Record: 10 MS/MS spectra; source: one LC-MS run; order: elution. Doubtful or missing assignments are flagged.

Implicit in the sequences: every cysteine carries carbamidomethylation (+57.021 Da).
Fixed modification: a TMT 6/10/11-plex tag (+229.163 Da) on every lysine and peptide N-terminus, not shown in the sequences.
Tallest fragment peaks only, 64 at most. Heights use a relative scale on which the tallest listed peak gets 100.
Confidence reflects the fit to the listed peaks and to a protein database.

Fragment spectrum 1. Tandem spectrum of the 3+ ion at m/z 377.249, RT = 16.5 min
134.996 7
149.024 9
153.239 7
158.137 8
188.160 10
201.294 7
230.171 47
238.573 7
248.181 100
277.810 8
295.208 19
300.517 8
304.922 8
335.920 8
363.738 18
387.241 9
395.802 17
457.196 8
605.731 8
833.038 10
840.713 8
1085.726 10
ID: no confident match

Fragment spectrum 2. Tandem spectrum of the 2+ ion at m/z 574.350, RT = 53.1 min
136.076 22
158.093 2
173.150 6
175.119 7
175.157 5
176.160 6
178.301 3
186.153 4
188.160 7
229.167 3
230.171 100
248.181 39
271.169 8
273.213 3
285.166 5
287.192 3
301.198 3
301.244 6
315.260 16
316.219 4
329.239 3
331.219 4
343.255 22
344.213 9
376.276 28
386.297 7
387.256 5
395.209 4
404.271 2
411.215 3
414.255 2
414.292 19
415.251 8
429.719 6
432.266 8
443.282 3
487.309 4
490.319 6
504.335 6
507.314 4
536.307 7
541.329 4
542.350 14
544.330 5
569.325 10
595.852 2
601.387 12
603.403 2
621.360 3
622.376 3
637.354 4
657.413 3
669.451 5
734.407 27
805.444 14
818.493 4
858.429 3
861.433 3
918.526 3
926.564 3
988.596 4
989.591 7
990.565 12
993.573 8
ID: unidentified

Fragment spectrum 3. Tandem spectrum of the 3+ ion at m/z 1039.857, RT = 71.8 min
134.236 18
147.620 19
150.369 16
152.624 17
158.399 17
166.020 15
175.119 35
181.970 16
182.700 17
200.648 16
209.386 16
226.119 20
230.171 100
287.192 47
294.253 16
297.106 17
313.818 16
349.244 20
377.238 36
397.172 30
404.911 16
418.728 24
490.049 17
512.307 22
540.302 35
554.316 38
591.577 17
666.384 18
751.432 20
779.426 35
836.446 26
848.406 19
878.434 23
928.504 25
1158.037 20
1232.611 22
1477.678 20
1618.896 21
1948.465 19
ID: not identified

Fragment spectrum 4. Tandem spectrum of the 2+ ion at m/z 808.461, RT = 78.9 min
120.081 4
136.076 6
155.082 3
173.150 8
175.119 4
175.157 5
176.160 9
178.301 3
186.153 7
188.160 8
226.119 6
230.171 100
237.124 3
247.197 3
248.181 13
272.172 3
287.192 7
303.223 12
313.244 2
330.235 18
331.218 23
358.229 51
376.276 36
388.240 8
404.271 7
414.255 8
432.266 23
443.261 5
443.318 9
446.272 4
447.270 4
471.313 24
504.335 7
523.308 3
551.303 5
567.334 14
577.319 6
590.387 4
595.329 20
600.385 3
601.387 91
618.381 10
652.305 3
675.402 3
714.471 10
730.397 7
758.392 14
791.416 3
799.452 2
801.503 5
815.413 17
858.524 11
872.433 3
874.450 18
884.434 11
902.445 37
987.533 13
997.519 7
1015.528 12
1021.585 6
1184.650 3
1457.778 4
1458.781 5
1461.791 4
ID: no peptide assigned

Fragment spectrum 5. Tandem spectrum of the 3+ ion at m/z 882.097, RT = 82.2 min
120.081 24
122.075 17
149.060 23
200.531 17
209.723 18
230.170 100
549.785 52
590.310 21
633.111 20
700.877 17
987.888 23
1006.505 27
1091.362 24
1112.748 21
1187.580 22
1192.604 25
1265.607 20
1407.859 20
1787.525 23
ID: no reliable match

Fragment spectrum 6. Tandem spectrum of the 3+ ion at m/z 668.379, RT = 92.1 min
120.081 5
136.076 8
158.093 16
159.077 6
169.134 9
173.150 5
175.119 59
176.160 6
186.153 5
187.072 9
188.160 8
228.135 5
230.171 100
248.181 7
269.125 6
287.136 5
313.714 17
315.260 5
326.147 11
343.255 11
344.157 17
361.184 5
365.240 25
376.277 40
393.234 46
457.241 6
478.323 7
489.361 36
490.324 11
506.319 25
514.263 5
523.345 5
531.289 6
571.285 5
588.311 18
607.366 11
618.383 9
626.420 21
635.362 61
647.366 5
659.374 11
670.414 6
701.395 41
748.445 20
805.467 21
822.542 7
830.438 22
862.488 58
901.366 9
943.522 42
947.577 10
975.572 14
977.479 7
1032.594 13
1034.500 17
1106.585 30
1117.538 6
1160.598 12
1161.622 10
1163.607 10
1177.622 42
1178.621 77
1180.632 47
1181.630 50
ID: unknown

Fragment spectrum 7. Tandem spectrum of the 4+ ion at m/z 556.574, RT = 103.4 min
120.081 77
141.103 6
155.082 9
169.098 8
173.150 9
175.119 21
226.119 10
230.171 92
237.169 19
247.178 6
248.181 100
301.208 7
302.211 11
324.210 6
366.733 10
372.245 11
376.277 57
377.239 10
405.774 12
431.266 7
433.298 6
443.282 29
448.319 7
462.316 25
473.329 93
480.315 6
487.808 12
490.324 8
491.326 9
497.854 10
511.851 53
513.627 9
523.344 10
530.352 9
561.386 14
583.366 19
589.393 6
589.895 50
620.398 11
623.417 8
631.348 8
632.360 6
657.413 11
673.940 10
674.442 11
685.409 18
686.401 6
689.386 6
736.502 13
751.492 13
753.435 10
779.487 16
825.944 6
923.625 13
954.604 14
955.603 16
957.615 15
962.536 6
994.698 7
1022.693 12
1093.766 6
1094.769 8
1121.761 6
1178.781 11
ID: AAALEFLNRFEEAKR
Assignment confidence: 80%
Assignments:
120.081 77 immonium F
141.103 6 ?
155.082 9 ?
169.098 8 ?
173.150 9 ?
175.119 21 y1
226.119 10 ?
230.171 92 cleaved tag
237.169 19 ?
247.178 6 ?
248.181 100 ?
301.208 7 b1
302.211 11 y3++
324.210 6 ?
366.733 10 y4++
372.245 11 b2
376.277 57 ?
377.239 10 ?
405.774 12 ?
431.266 7 ?
433.298 6 ?
443.282 29 b3
448.319 7 ?
462.316 25 ?
473.329 93 ?
480.315 6 ?
487.808 12 ?
490.324 8 ?
491.326 9 ?
497.854 10 ?
511.851 53 ?
513.627 9 y10+++
523.344 10 ?
530.352 9 ?
561.386 14 ?
583.366 19 ?
589.393 6 ?
589.895 50 ?
620.398 11 ?
623.417 8 ?
631.348 8 y8-NH3++
632.360 6 ?
657.413 11 a5
673.940 10 ?
674.442 11 ?
685.409 18 b5
686.401 6 ?
689.386 6 ?
736.502 13 ?
751.492 13 ?
753.435 10 ?
779.487 16 ?
825.944 6 y11-NH3++
923.625 13 ?
954.604 14 ?
955.603 16 ?
957.615 15 ?
962.536 6 ?
994.698 7 ?
1022.693 12 ?
1093.766 6 ?
1094.769 8 ?
1121.761 6 ?
1178.781 11 ?

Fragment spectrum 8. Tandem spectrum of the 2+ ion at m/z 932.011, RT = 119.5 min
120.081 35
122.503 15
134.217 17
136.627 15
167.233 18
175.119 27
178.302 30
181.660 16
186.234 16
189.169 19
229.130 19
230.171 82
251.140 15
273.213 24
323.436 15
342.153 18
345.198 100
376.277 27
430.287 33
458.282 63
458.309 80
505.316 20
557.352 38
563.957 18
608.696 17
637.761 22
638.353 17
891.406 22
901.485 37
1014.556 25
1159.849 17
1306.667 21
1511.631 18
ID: unidentified

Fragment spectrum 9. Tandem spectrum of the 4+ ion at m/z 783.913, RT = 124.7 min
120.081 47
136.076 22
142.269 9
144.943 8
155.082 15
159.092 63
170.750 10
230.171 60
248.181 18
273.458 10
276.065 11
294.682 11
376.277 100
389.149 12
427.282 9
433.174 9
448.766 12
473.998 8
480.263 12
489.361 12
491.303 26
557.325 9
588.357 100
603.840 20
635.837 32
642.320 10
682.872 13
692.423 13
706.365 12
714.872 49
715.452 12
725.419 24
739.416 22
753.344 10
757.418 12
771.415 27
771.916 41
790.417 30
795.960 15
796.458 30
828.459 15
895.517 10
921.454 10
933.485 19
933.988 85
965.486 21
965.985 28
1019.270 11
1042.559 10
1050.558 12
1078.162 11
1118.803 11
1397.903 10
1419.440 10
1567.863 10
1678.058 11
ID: unknown

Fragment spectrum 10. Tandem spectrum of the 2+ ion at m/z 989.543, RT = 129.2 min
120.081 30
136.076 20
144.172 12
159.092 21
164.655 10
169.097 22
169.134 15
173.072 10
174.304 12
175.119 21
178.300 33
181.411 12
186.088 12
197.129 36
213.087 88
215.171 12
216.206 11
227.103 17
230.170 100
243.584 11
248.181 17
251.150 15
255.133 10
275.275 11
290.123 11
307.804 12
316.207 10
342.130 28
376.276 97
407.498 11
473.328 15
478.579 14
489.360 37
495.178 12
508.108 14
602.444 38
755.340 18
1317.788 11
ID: unassigned

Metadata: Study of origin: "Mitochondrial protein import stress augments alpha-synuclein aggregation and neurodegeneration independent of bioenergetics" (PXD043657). The sample analysed here came from Mus musculus. Sample details: material: spinal cord, Triton X-100 insoluble fraction; extract: 0.5% Triton X-100 insoluble fraction. Digestion protease: trypsin. The experiment used Orbitrap Fusion Lumos as its mass spectrometer.